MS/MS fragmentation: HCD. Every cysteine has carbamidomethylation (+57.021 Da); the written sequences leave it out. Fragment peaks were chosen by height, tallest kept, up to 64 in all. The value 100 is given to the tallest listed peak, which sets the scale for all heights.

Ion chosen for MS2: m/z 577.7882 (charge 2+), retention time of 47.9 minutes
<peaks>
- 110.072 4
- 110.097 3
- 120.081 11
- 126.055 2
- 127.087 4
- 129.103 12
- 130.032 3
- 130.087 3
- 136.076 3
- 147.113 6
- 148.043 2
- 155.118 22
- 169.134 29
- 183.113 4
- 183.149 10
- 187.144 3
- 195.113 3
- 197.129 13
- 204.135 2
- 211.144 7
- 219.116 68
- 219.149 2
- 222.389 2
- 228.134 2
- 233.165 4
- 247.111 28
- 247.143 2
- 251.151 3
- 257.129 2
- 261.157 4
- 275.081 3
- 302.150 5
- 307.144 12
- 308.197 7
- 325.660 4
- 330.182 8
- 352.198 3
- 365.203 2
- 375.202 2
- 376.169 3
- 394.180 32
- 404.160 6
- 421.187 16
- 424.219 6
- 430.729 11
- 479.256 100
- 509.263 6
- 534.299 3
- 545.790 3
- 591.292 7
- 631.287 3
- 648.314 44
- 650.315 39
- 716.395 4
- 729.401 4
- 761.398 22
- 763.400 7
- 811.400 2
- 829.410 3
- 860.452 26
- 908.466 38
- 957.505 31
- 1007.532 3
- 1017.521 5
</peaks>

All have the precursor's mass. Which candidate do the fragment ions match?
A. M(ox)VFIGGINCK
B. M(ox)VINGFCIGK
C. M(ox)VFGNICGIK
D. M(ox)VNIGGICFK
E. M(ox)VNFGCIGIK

A - M(ox)VFIGGINCK.

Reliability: very strong, 99%
Fragment ions: y1+ 147.11, y2+ 307.14, y3+ 421.19, y5+ 591.29, y6+ 648.31, y7+ 761.40, y8+ 908.47, y9+ 1007.53, b2+ 247.11, b3+ 394.18, y1-H2O+ 129.10, y1-NH3+ 130.09, y3-NH3+ 404.16, y6-NH3+ 631.29, b2-CH4SO+ 183.11, b3-CH4SO+ 330.18, b3-H2O+ 376.17, a2+ 219.12, precursor-CH4SO++ 545.79, internal VF-CO 219.15, internal IN 228.13, internal VF 247.14, internal NC 275.08, internal FIGG 375.20, Imm-F 120.08